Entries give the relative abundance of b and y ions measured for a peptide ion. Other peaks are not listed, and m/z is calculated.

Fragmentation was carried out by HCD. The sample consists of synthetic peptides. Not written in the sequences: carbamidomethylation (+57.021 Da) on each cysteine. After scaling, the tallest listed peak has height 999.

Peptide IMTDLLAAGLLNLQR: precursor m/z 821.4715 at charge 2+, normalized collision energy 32
(175.12,140) <y(1)>; (245.13,160) <b(2)>; (303.18,50) <y(2)>; (346.18,30) <b(3)>;
(416.26,30) <y(3)>; (461.21,180) <b(4)>; (530.30,140) <y(4)>; (574.29,130) <b(5)>;
(643.39,160) <y(5)>; (756.47,120) <y(6)>; (813.49,649) <y(7)>; (884.53,589) <y(8)>;
(886.47,30) <b(9)>; (955.57,999) <y(9)>; (1068.65,509) <y(10)>; (1181.74,130) <y(11)>;
(1296.76,80) <y(12)>; (1397.81,140) <y(13)>

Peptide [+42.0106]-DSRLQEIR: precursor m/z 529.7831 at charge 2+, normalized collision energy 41
(175.12,539) <y(1)>; (245.08,50) <b(2)>; (288.20,749) <y(2)>; (401.18,70) <b(3)>;
(407.75,20) <y(6)++>; (417.25,100) <y(3)>; (451.26,999) <y(7)++>; (514.26,60) <b(4)>;
(545.30,190) <y(4)>; (642.32,90) <b(5)>; (658.39,300) <y(5)>; (771.36,180) <b(6)>

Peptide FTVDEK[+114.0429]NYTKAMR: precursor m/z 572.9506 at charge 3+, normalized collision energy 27
(175.12,40) <y(1)>; (249.12,230) <b(2)>; (306.16,20) <y(2)>; (377.20,70) <y(3)>;
(385.20,10) <y(6)++>; (442.23,10) <y(7)++>; (463.22,10) <b(4)>; (505.29,40) <y(4)>;
(563.30,110) <y(8)++>; (606.34,50) <y(5)>; (627.82,150) <y(9)++>; (685.33,709) <y(10)++>;
(706.35,20) <b(11)++>; (734.86,999) <y(11)++>; (769.40,50) <y(6)>; (785.39,390) <y(12)++>;
(883.45,70) <y(7)>

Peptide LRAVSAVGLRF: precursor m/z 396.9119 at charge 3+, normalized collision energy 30
(166.09,110) <y(1)>; (270.19,60) <b(2)>; (296.18,30) <y(5)++>; (322.19,50) <y(2)>;
(341.23,30) <b(3)>; (435.27,80) <y(3)>; (440.30,50) <b(4)>; (492.29,999) <y(4)>;
(527.33,160) <b(5)>; (591.36,190) <y(5)>; (598.37,619) <b(6)>; (662.40,40) <y(6)>;
(697.44,10) <b(7)>; (754.46,10) <b(8)>

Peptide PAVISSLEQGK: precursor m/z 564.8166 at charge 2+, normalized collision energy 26
(147.11,20) <y(1)>; (169.10,819) <b(2)>; (204.13,70) <y(2)>; (268.17,879) <b(3)>;
(332.19,110) <y(3)>; (381.25,230) <b(4)>; (461.24,90) <y(4)>; (468.28,70) <b(5)>;
(480.77,20) <y(9)++>; (555.31,20) <b(6)>; (574.32,80) <y(5)>; (661.35,230) <y(6)>;
(748.38,999) <y(7)>; (797.44,30) <b(8)>; (861.47,889) <y(8)>; (925.50,30) <b(9)>;
(960.54,729) <y(9)>; (1031.57,310) <y(10)>

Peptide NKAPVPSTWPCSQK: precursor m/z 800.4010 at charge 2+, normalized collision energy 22
(243.15,390) <b(2)>; (314.18,719) <b(3)>; (362.20,20) <y(3)>; (411.24,20) <b(4)>;
(510.30,330) <b(5)>; (545.75,50) <y(9)++>; (607.36,10) <b(6)>; (619.29,160) <y(5)>;
(643.81,60) <y(11)++>; (679.33,230) <y(12)++>; (727.35,20) <b(13)++>; (743.38,110) <y(13)++>;
(795.44,20) <b(8)>; (805.37,40) <y(6)>; (906.41,20) <y(7)>; (981.52,80) <b(9)>;
(993.45,20) <y(8)>; (1090.50,519) <y(9)>; (1189.57,20) <y(10)>; (1238.60,10) <b(11)>;
(1286.62,999) <y(11)>; (1357.66,280) <y(12)>